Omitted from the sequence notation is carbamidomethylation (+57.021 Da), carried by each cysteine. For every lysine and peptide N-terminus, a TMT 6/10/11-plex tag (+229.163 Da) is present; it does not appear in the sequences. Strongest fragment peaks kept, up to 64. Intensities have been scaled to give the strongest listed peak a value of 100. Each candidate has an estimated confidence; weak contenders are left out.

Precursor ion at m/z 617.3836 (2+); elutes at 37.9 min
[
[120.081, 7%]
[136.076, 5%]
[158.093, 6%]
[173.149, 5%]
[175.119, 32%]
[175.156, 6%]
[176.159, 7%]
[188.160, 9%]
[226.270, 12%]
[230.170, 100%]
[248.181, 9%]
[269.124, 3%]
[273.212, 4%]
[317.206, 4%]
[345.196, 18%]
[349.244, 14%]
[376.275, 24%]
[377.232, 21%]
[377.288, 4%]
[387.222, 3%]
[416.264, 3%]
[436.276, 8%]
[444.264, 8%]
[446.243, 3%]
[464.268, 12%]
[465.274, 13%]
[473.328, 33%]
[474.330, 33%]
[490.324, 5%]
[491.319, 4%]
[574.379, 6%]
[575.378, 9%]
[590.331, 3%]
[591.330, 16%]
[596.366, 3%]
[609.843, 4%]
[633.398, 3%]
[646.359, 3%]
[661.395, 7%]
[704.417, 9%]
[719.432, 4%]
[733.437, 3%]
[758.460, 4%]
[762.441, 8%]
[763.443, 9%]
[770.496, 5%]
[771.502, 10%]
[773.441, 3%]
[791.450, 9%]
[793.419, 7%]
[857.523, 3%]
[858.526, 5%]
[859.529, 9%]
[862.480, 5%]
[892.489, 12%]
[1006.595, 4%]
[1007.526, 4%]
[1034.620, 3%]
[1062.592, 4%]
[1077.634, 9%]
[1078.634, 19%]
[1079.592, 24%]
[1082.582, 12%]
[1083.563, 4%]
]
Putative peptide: FSPVTPK (prob. 98%)
Molecular formula: C53[13C]8H98N10[15N]2O14
Calculated mass: 1232.7535 Da
Error: -0.7 ppm
Bonds covered: 5 of 6
Protein's organism: Homo sapiens
Order not shown by the fragments: P3-V4
Labelled peaks: 376.275 is y1, 473.328 is y2, 574.379 is y3, 770.496 is y5, 857.523 is y6, 377.232 is b1, 464.268 is b2, 349.244 is a1, 436.276 is a2, 120.081 is F immonium, 230.170 is tag ion

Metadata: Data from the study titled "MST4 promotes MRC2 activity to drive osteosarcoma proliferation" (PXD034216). Sample species: Homo sapiens. Experimental condition: strain: SaOS-2; material: osteosarcoma cells; tmt mix: MST4 overexpression and empty vector control, three replicates each. The protease here was trypsin. Acquisition details: instrument Orbitrap Fusion, fragmentation HCD.